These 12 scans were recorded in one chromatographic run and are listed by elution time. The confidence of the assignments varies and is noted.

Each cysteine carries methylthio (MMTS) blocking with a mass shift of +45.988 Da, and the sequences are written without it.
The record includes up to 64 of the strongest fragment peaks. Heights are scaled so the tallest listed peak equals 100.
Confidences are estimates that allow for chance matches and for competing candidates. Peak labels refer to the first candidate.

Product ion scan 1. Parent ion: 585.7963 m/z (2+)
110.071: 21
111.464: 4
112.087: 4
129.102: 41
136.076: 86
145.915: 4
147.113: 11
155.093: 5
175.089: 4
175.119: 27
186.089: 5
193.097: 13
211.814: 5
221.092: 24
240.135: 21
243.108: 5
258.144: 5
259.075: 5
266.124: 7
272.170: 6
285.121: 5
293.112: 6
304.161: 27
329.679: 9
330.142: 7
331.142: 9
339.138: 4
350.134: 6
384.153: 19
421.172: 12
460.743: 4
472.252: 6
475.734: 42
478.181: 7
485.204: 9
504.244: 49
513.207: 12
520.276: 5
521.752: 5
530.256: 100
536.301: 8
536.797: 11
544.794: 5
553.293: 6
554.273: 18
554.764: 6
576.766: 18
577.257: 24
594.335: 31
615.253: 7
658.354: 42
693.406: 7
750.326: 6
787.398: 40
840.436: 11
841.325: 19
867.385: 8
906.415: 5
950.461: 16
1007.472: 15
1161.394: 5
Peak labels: 110.071 [Imm-H], 129.102 [y1-H2O], 147.113 [y1], 175.089 [a2], 331.142 [b3], 478.181 [b4], 520.276 [y9^2], 577.257 [b5], 594.335 [y5], 693.406 [y6], 840.436 [y7]
Peptide: MAQM(+15.99)VPNHVK
Probability correct: 90%
Also possible: none found
Looks chimeric with: YGYEKPEER, 2+, precursor 585.77. Ions: 175.119 [y1], 221.092 [b2], 304.161 [y2], 384.153 [b3], 530.256 [y4], 658.354 [y5], 787.398 [y6], 867.385 [b7], 950.461 [y7]

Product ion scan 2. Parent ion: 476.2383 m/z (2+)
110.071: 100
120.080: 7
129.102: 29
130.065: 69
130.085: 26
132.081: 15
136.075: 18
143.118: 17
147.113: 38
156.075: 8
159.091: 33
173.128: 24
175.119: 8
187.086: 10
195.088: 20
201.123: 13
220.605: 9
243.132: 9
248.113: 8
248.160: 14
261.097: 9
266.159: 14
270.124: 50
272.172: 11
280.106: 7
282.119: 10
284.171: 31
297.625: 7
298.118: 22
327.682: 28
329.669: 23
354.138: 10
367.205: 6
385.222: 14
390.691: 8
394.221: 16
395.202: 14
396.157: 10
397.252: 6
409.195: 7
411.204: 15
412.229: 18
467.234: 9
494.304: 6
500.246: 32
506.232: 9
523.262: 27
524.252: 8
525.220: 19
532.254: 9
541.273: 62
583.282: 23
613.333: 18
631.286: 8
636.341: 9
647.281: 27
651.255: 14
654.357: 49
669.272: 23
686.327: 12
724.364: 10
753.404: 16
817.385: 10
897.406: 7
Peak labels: 110.071 [Imm-H], 120.080 [Imm-F], 129.102 [y1-H2O], 130.085 [y1-NH3], 136.075 [Imm-Y], 147.113 [y1], 266.159 [b2], 270.124 [y4^2], 467.234 [precursor-H2O^2], 686.327 [y5]
Peptide: KHFNYDK
Probability correct: 50%
Also possible: WEKMETK (prob. 5%)

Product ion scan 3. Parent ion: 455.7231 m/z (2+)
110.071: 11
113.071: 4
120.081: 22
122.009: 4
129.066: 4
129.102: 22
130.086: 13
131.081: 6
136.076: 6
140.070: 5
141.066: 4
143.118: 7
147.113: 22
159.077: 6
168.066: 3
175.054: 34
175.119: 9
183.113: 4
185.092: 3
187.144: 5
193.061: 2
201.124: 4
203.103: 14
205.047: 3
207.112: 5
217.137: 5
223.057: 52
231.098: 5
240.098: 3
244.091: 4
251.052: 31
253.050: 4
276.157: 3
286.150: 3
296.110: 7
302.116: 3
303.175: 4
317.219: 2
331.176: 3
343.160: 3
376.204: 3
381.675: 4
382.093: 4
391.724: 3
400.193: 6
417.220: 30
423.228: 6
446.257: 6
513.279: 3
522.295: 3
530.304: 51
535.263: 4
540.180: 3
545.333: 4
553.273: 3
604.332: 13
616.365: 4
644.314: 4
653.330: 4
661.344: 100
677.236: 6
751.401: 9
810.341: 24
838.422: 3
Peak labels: 120.081 [Imm-F], 129.102 [y1-H2O], 130.086 [y1-NH3], 147.113 [y1], 240.098 [b2-H2O], 276.157 [y2], 423.228 [y3], 522.295 [y4], 653.330 [y5]
Peptide: EQMVFEK
Probability correct: 90%
Also possible: none found

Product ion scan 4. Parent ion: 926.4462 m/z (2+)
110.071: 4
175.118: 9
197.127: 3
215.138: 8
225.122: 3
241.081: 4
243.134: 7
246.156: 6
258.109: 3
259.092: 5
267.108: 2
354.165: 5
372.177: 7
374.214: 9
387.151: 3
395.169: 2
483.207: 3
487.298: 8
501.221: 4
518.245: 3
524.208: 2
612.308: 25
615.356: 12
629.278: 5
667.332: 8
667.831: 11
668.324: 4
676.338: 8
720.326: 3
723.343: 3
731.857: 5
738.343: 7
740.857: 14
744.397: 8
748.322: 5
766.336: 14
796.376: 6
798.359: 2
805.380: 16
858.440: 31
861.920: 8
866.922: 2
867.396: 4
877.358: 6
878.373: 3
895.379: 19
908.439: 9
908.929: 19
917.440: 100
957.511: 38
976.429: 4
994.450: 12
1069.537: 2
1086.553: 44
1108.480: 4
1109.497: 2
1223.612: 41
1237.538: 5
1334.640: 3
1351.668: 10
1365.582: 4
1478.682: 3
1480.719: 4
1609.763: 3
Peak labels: 110.071 [Imm-H], 175.118 [y1], 215.138 [a2], 225.122 [b2-H2O], 241.081 [int EE-H2O], 243.134 [b2], 246.156 [y2], 258.109 [int EQ], 259.092 [int EE], 267.108 [int HE], 354.165 [b3-H2O], 372.177 [b3], 374.214 [y3], 387.151 [int EEQ], 395.169 [int EQH], 483.207 [b4-H2O], 487.298 [y4], 501.221 [b4], 524.208 [int EEQH], 612.308 [y10^2], 615.356 [y5], 629.278 [b5], 667.332 [y11-H2O^2], 667.831 [y11-NH3^2], 676.338 [y11^2], 731.857 [y12-H2O^2], 738.343 [a6], 740.857 [y12^2], 744.397 [y6], 748.322 [b6-H2O], 766.336 [b6], 796.376 [y13-H2O^2], 805.380 [y13^2], 858.440 [y7], 861.920 [y14^2], 877.358 [b7-H2O], 895.379 [b7], 917.440 [precursor-H2O^2], 957.511 [y8], 976.429 [b8-H2O], 994.450 [b8], 1069.537 [y9-NH3], 1086.553 [y9], 1108.480 [b9], 1223.612 [y10], 1237.538 [b10], 1334.640 [y11-NH3], 1351.668 [y11], 1365.582 [b11], 1478.682 [b12], 1480.719 [y12], 1609.763 [y13]
Peptide: ELEEQHEVNEQLQAR
Probability correct: 99%
Also possible: none found

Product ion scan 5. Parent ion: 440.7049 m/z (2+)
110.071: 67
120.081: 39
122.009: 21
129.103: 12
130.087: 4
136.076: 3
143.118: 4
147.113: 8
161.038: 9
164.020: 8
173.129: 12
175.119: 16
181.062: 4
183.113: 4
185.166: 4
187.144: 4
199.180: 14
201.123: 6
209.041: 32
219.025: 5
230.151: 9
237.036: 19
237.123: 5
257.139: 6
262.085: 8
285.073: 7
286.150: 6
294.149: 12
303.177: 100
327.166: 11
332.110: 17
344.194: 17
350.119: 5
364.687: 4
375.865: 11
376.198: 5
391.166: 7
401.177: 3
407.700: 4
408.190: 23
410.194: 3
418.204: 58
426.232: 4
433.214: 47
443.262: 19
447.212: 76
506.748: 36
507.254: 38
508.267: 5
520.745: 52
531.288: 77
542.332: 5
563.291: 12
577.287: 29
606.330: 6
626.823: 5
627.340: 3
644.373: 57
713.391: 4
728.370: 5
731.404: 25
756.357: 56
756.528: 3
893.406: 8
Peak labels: 122.009 [a1], 175.119 [y1], 209.041 [a2], 219.025 [b2-H2O], 237.036 [b2], 257.139 [y4-H2O^2], 286.150 [y2-NH3], 303.177 [y2], 332.110 [b3-H2O], 350.119 [b3], 401.177 [y3-NH3], 418.204 [y3], 531.288 [y4], 627.340 [y5-NH3], 644.373 [y5], 713.391 [y6-H2O], 731.404 [y6]
Peptide: CSLIDQR
Probability correct: 99%
Also possible: none found

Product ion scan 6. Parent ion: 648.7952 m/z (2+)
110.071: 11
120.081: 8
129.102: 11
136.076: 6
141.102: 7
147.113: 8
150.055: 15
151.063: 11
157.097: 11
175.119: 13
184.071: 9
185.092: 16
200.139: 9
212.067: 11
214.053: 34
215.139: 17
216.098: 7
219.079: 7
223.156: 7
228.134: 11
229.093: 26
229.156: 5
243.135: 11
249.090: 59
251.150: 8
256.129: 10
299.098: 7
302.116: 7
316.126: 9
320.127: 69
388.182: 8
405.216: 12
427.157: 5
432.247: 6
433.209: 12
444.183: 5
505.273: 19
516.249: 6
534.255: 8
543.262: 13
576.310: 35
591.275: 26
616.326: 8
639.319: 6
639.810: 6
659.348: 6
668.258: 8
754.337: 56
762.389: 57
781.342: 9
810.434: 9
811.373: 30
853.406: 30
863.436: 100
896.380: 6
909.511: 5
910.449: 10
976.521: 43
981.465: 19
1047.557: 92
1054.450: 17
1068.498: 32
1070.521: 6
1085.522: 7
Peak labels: 129.102 [y1-H2O], 147.113 [y1], 215.139 [a2], 243.135 [b2], 432.247 [y4], 896.380 [y8], 1054.450 [y10]
Peptide: LEGTDLSCPTSK
Probability correct: 90%
Also possible: none found

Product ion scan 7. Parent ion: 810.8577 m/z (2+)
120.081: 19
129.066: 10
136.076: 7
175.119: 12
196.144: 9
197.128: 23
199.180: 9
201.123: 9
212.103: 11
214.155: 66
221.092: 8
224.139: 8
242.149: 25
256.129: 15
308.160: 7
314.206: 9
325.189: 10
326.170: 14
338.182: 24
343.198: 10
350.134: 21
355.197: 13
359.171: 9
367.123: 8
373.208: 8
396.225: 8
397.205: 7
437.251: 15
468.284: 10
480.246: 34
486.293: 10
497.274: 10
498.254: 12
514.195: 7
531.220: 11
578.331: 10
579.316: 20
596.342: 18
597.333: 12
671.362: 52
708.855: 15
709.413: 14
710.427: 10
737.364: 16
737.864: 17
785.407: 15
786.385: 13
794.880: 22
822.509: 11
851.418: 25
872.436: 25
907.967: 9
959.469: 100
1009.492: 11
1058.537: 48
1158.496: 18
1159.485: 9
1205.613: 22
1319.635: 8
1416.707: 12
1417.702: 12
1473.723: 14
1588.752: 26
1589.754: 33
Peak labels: 120.081 [Imm-F], 136.076 [Imm-Y], 221.092 [b2], 350.134 [b3], 1009.492 [y9], 1158.496 [y10]
Peptide: YGEICGFSDTNLQK
Probability correct: 90%
Also possible: none found

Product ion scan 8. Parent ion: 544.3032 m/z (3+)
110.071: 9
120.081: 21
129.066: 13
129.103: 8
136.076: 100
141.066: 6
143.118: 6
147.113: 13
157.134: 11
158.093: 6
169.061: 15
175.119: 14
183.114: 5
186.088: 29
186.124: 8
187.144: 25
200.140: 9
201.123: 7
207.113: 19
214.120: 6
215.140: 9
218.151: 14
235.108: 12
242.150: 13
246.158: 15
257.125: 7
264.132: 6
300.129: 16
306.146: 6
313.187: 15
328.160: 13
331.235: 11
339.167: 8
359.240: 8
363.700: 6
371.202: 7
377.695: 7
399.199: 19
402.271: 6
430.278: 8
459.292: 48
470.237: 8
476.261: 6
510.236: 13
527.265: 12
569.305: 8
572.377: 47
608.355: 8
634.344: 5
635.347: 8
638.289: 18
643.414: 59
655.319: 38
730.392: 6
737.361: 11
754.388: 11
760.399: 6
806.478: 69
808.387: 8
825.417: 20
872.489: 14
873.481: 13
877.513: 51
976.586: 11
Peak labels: 129.066 [int GA], 129.103 [y1-H2O], 136.076 [Imm-Y], 147.113 [y1], 158.093 [a2], 169.061 [b2-NH3], 186.088 [b2], 186.124 [int NV-CO], 200.140 [y2-H2O], 201.123 [y2-NH3], 207.113 [int AY-CO], 214.120 [int NV], 218.151 [y2], 235.108 [int AY], 242.150 [int AIG], 257.125 [int QQ], 300.129 [b3], 306.146 [int AYA], 313.187 [int AIGA], 331.235 [y3], 371.202 [a4], 399.199 [b4], 402.271 [y4], 459.292 [y5], 470.237 [int QNVQ], 510.236 [b5-NH3], 572.377 [y6], 638.289 [b6-NH3], 643.414 [y7], 655.319 [b6], 737.361 [b7-NH3], 754.388 [b7], 806.478 [y8], 808.387 [b8-NH3], 825.417 [b8], 877.513 [y9], 976.586 [y10]
Peptide: GQNVQQVAYAIGALAK
Probability correct: 99%
Also possible: none found

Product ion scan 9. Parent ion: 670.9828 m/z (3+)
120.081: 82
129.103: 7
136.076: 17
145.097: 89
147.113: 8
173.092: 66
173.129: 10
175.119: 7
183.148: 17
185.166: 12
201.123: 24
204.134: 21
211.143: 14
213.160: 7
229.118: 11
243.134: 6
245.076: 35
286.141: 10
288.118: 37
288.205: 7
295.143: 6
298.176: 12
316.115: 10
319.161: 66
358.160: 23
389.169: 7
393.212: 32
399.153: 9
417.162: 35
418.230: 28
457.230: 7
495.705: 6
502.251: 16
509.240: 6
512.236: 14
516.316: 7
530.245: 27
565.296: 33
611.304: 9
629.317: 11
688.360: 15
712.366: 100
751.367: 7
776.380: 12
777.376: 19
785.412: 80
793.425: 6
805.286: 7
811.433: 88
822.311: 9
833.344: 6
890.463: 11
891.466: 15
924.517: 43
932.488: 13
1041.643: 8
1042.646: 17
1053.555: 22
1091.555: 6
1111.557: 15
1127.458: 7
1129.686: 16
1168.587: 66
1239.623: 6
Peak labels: 120.081 [Imm-F], 175.119 [y1], 288.205 [y2], 393.212 [y7^2], 516.316 [y4], 688.360 [y6], 785.412 [y7], 805.286 [b7-NH3], 822.311 [b7], 932.488 [y8]
Peptide: FNADNMEVSAFPGDVEIR
Probability correct: 90%
Also possible: none found

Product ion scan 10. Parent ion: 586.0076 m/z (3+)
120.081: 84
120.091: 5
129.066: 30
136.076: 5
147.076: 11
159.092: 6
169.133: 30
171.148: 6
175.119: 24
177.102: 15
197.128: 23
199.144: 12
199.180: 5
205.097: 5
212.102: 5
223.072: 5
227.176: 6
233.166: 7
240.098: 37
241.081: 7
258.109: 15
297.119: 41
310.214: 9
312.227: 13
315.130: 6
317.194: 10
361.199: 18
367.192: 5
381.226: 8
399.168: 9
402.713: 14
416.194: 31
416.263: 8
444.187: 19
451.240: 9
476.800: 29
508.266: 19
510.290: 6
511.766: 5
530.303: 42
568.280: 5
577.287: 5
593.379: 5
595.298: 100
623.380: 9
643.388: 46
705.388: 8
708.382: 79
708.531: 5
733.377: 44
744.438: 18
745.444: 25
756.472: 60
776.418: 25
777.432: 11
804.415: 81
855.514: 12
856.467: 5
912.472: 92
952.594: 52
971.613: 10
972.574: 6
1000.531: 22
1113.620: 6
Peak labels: 120.081 [Imm-F], 175.119 [y1], 310.214 [int PVL], 317.194 [y3], 367.192 [b6^2], 402.713 [b7^2], 416.263 [y4], 451.240 [b8^2], 476.800 [y9^2], 530.303 [y5], 643.388 [y6], 705.388 [a6], 733.377 [b6], 756.472 [y7], 776.418 [a7], 804.415 [b7], 952.594 [y9], 1000.531 [b9], 1113.620 [b10]
Peptide: RNPFAFAPVLLNVAAR
Probability correct: 99%
Also possible: none found

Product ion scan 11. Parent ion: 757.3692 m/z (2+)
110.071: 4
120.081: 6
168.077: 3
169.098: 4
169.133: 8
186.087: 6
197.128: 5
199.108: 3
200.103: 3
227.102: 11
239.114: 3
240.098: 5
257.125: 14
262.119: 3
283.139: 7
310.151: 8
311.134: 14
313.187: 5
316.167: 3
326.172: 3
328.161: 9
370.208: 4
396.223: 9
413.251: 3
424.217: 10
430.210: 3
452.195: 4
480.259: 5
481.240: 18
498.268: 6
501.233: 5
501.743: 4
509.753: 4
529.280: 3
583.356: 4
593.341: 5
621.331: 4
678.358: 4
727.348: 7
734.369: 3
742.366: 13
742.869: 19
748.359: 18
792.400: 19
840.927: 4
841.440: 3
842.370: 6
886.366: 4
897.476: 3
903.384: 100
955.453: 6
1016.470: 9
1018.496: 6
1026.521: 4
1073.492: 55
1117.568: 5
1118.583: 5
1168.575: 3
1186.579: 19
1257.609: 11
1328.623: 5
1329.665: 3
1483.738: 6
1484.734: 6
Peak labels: 120.081 [Imm-F], 168.077 [b2-H2O], 186.087 [b2], 200.103 [int GAA], 239.114 [b3-H2O], 240.098 [b3-NH3], 257.125 [b3], 310.151 [b4-H2O], 311.134 [b4-NH3], 313.187 [int GAAL], 328.161 [b4], 424.217 [b5-NH3], 452.195 [y7^2], 480.259 [b6-H2O], 481.240 [b6-NH3], 498.268 [b6], 593.341 [b7-H2O], 748.359 [precursor-H2O^2], 886.366 [y7-NH3], 903.384 [y7], 1016.470 [y8], 1073.492 [y9], 1168.575 [y10-H2O], 1186.579 [y10], 1257.609 [y11]
Peptide: QGAALGIPYFTACR
Probability correct: 90%
Also possible: none found

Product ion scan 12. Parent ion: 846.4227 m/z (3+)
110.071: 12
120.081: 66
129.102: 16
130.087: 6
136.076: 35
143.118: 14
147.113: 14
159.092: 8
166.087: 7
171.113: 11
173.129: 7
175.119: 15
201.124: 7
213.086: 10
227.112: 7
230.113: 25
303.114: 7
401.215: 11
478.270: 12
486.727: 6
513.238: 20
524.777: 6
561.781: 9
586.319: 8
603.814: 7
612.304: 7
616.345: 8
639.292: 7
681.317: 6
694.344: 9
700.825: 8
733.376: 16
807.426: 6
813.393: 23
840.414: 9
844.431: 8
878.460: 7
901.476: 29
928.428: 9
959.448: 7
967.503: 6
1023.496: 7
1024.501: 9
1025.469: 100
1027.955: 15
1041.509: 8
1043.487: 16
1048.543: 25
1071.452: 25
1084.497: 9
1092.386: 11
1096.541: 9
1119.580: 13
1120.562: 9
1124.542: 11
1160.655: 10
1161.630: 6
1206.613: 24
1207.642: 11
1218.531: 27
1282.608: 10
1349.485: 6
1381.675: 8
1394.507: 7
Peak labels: 110.071 [Imm-H], 120.081 [Imm-F], 143.118 [a2], 171.113 [b2], 175.119 [y1], 401.215 [y3], 524.777 [y9^2], 603.814 [y11^2], 616.345 [y5], 700.825 [b13-H2O^2], 813.393 [y22^3], 840.414 [precursor-H2O^3], 901.476 [y8], 1048.543 [y9], 1071.452 [b10], 1119.580 [y10], 1206.613 [y11], 1218.531 [b11]
Peptide: VASILHDDCAFLSAFGDLSKPER
Probability correct: 90%
Also possible: none found

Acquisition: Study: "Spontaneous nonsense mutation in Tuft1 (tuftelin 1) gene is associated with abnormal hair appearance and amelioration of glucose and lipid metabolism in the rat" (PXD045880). In terms of species, the sample is from Rattus norvegicus. The study asks how a spontaneous nonsense mutation in the Tuft1 gene, found in the BXH6 recombinant inbred rat strain, affects glucose and lipid metabolism. Liver proteomes of four wild-type and four Tuft1 mutant BXH6 rats were compared by label-free DDA proteomics. Experimental condition: strain: BXH6 recombinant inbred; material: liver; genotype: Tuft1 nonsense mutant. Proteins were proteolysed with trypsin. The fragmentation method was HCD, and the measurements were made on Orbitrap Exploris 480.